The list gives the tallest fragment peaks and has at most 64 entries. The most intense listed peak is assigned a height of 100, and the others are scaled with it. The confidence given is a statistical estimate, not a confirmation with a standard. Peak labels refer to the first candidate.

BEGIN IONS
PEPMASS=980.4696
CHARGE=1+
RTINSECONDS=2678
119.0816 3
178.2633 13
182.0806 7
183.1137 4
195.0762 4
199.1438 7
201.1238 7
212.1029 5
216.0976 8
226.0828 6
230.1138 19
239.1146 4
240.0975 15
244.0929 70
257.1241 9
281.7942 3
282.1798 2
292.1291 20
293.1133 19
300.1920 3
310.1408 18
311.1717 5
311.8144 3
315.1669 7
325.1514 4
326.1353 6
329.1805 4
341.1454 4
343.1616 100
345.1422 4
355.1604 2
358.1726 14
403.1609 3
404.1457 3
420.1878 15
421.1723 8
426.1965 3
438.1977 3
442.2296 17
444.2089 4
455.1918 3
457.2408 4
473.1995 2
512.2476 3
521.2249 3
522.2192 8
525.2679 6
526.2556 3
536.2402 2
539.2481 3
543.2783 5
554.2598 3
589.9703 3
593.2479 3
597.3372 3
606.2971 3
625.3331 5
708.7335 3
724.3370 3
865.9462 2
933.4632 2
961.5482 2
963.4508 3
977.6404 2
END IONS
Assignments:
m/z 182.0806: y1
m/z 183.1137: int VT-H2O
m/z 199.1438: int VV
m/z 201.1238: int VT
m/z 212.1029: int TQ-H2O
m/z 216.0976: a2
m/z 230.1138: int TQ
m/z 244.0929: b2
m/z 257.1241: int QQ
m/z 282.1798: int VVT-H2O
m/z 292.1291: y2-H2O
m/z 300.1920: int VVT
m/z 310.1408: y2
m/z 311.1717: int VTQ-H2O
m/z 315.1669: a3
m/z 329.1805: int VTQ
m/z 343.1616: b3
m/z 358.1726: int TQQ
m/z 420.1878: y3-H2O
m/z 438.1977: y3
m/z 442.2296: b4
m/z 457.2408: int VTQQ
m/z 522.2192: y4-NH3
m/z 525.2679: b5-H2O
m/z 526.2556: b5-NH3
m/z 539.2481: y4
m/z 543.2783: b5
m/z 963.4508: prec-NH3
Leading candidate: NEVVTQQY 99%
Mods: none; Precursor error: +1.3 ppm; Backbone bonds with an ion: 6 of 7; From protein: Nardilysin (NRDC, O43847); Taxon: Homo sapiens; Observed mass: 979.462 Da; Residues the ladder does not order: N1-E2

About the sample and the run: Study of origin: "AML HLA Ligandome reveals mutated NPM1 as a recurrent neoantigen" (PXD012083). The sample under study is from Homo sapiens. The sample: clinical group: acute myeloid leukemia; extract: HLA-bound peptides (immunoprecipitation). Protease digestion: not performed. Precursors were fragmented using HCD.